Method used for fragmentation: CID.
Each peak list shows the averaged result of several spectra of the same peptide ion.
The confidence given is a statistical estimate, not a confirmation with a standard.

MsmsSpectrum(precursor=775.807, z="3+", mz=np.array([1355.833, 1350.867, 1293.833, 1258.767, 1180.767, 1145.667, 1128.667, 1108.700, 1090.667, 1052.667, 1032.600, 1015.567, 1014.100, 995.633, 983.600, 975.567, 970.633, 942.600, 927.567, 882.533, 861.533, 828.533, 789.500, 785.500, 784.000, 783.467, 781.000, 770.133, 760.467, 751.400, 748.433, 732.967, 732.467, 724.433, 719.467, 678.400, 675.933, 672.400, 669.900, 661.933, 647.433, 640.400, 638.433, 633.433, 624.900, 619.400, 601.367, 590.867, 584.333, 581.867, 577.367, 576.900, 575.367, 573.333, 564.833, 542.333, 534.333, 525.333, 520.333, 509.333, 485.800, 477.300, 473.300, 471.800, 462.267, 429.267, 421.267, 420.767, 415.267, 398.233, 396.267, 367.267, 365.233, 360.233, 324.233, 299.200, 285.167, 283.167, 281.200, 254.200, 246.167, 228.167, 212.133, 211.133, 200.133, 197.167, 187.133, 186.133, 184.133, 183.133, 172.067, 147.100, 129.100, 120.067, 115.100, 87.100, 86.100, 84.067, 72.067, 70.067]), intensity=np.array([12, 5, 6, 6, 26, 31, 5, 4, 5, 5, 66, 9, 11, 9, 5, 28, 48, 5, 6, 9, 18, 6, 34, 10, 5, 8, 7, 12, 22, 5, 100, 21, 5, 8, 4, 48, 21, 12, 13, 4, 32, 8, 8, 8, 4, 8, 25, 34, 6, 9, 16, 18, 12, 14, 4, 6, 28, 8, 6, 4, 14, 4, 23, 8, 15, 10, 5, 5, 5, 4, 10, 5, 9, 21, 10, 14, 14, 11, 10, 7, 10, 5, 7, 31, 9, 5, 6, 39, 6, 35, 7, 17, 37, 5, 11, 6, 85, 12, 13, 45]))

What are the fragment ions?
- y3 +NVK, 360.233
- y4 +L, 473.300
- y5 +Q, 601.367
- y6 +F, 748.433
- y7 +I, 861.533
- y8 +N, 975.567
- y9 +G, 1032.600
- y10 +I, 1145.667
- y10++, 573.333
- y11 +I, 1258.767
- y12 +P, 1355.833
- y12++, 678.400
- y14++ +PL, 783.467
- y19++, 1014.100
- b3 +GKL, 299.200
- b4 +P, 396.267
- b8, 760.467
- b9++ +P, 429.267
- b10 +L, 970.633
- b10++, 485.800
- b11++ +P, 534.333
- b12 +I, 1180.767
- b12++, 590.867
- b13 +I, 1293.833
- b13++, 647.433
- b14 +G, 1350.867
- b14++, 675.933
- b15++ +N, 732.967
- b16++ +I, 789.500
- b19++ +FQL, 983.600
- y1-H2O, 129.100
- y2-H2O, 228.167
- y5-NH3, 584.333
- y9-NH3, 1015.567
- y10-NH3, 1128.667
- y10-NH3++, 564.833
- y12-NH3++, 669.900
- b3-H2O, 281.200
- b9-NH3++, 420.767
- b10-NH3++, 477.300
- b11-H2O++, 525.333
- b12-H2O++, 581.867
- b13-H2O++, 638.433
- b15-NH3++, 724.433
- b16-NH3++, 781.000
- precursor-NH3+++, 770.133
- int(IPL), 324.233
- int(PPGPI), 462.267
- imm(P), 70.067
- b9-NH3++ M+1, 421.267

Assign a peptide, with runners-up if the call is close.
GKLPPGPIPLPIIGNIFQLNVK, 0.99